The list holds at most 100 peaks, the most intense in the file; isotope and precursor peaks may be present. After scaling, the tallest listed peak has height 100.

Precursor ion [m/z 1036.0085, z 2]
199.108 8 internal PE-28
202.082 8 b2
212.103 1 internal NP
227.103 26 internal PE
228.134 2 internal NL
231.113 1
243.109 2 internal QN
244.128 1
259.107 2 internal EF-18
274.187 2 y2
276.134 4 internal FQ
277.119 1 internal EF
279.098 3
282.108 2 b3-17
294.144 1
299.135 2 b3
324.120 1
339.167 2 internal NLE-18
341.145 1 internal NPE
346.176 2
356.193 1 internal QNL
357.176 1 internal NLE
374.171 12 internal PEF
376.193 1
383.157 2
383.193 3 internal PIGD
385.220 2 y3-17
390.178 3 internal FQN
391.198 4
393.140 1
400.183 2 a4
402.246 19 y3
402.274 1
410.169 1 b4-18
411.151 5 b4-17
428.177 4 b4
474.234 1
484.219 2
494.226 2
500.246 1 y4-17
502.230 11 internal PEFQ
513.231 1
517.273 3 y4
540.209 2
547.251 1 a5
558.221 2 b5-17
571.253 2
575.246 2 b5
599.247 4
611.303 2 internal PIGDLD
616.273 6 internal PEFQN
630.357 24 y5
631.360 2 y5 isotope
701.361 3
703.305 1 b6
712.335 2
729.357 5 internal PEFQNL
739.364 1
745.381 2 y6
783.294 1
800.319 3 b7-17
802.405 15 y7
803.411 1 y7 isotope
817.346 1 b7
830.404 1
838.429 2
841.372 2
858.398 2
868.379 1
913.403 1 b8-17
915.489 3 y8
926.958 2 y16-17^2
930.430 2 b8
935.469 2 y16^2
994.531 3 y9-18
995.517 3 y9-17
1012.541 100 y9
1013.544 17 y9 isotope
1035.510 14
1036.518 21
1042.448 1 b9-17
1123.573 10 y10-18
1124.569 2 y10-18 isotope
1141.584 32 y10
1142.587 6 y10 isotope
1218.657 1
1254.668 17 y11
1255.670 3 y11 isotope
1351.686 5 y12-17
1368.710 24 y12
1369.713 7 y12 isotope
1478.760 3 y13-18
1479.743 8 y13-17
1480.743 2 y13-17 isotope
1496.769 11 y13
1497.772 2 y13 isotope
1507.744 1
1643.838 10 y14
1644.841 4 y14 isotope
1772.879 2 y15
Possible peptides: {"SNPEFQNLEPIGDLDQVR": "high, 99%"}
Molecular formula: C89H139N25O32 | Theoretical neutral mass: 2070.0018 Da | Precursor error: +0.3 ppm | Intensity explained: 85% | Bonds covered: 15 of 17 | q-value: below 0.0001 | Protein: PTS system, IIA component (CT0629, Q8KEQ6) | Residues the ladder does not order: S1-N2, V17-R18

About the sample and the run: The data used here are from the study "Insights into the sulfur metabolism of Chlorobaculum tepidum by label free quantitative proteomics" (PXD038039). Organism(s): Chlorobaculum tepidum TLS. Sample conditions: material: whole cell lysate; time: 20 hours post incubation. Enzymatic digestion was performed using trypsin. Tandem mass spectra were obtained by HCD.